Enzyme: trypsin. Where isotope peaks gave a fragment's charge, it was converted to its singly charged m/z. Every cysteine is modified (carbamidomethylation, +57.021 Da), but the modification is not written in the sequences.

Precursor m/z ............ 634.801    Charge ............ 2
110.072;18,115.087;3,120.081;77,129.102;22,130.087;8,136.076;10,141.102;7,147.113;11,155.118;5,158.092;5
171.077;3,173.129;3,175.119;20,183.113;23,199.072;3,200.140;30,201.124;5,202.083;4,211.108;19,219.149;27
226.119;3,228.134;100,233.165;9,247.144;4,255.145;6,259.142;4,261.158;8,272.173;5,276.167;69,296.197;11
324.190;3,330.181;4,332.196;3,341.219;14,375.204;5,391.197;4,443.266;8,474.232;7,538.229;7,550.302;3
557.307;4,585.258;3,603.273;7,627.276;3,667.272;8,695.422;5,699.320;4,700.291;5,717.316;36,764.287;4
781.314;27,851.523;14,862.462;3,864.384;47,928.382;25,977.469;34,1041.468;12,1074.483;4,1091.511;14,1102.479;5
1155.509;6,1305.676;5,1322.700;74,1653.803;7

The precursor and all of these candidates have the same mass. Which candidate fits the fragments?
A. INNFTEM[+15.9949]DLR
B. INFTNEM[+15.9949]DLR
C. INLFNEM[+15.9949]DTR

Best fit: C
Matched ions (b and y): 4 for A, 5 for B and 11 for C.

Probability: 0.99
Identified fragments:
y1 +R: 175.119
y2 +T: 276.167
y3 +D: 391.197
y4 +M[+15.9949]: 538.229
y5 +E: 667.272
y6 +N: 781.314
y7 +F: 928.382
y8 +L: 1041.468
y9 +N: 1155.509
b2 +IN: 228.134
b3 +L: 341.219
y1-NH3: 158.092
y2-NH3: 259.142
y4-CH4SO: 474.232
y5-CH4SO: 603.273
y6-CH4SO: 717.316
y6-NH3: 764.287
y7-CH4SO: 864.384
y8-CH4SO: 977.469
y9-CH4SO: 1091.511
b2-NH3: 211.108
b3-NH3: 324.190
a2: 200.140
LF-CO internal: 233.165
LF internal: 261.158
NLF internal: 375.204
immonium F: 120.081